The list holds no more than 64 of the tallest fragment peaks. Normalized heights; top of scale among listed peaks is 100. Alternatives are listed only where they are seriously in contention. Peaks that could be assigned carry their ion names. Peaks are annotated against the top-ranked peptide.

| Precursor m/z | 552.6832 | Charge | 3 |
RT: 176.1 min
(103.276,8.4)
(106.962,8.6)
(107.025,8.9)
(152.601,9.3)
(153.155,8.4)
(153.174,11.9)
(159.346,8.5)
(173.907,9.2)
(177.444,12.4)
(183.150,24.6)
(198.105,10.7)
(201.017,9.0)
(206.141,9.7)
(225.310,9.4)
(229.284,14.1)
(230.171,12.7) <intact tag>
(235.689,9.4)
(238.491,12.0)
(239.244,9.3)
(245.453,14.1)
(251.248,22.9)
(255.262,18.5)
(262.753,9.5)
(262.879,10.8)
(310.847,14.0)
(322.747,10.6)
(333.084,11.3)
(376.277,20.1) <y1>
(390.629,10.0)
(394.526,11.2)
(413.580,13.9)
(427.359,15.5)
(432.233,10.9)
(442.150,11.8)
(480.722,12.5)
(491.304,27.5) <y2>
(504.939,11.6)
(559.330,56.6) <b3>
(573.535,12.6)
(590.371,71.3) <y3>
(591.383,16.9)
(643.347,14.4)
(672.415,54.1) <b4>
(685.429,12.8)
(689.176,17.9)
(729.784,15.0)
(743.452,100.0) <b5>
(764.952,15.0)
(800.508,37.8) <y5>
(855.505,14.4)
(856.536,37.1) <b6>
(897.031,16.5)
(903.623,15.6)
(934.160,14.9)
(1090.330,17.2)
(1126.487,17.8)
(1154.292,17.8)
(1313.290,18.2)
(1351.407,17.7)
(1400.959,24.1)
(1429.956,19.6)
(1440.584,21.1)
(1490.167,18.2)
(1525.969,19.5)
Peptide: [+229.1629]-LSEIALPIVDK[+229.1629] (almost certain, 99%)
Mods: a TMT 6/10/11-plex tag on the N-terminus and a TMT 6/10/11-plex tag on K11 | Chemical formula: C71[13C]8H136N14[15N]2O21 | Protein's organism: Mytilus galloprovincialis

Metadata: Material from Mytilus galloprovincialis was analysed. Sample conditions: run type: fraction series; material: gills; mixed conditions: control, solvent control (acetone) and TDCPP 10 µg/L at 7 and 28 days; extract: high pH reversed-phase peptide fraction; fraction: fraction 6. Protease used: trypsin. Spectra were acquired on LTQ Orbitrap Elite.